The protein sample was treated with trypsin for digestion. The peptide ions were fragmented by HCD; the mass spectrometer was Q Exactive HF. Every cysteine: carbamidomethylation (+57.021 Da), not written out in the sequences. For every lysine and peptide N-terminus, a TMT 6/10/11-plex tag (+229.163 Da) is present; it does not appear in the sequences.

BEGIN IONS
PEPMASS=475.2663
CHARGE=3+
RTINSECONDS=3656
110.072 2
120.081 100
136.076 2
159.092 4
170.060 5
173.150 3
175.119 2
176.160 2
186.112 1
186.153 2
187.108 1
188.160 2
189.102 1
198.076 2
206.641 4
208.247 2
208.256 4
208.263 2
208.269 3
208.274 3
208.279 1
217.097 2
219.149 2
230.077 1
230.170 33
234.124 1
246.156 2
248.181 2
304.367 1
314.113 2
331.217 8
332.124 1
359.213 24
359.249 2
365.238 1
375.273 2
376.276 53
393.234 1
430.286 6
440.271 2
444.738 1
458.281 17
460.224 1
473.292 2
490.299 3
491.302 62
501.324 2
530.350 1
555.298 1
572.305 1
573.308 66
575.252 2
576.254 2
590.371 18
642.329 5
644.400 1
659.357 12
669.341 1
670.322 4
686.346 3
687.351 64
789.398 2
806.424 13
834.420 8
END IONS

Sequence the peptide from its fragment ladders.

Precursor at m/z 475.2663 and 3+, hence neutral mass 1422.777 Da.

y-ion ladder, read starting at the C-terminus, from H2O plus a proton (19.018):
y1 376.276: +357.258 = K(+229.16)
y2 491.302: +115.026 = D
y3 590.371: +99.069 = V
From the final y ion to the whole peptide (MH+): 833.41 = a gap, not read here

b ladder, starting at 1.007 for a proton, read from the N-terminus:
b1 359.213: +358.206 = E with the terminal +229.16
b2 458.281: +99.068 = V
b3 573.308: +115.027 = D
b4 687.351: +114.043 = N
b5 834.420: +147.069 = F
Mass difference, last b ion to MH+ minus H2O: 571.35 = a gap, not read here

So the match is EVDNFVDK, and its mass works out to 1422.776 Da.

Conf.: firm
Ions assigned:
376.276 y1 +K
491.302 y2 +D
246.156 y2^2
590.371 y3 +V
359.213 b1 +E
458.281 b2 +V
573.308 b3 +D
687.351 b4 +N
834.420 b5 +F
359.249 y1-17
473.292 y2-18
440.271 b2-18
555.298 b3-18
669.341 b4-18
670.322 b4-17
331.217 a1
430.286 a2
659.357 a4
806.424 a5
230.077 int(DN)
120.081 imm. F
230.170 whole tag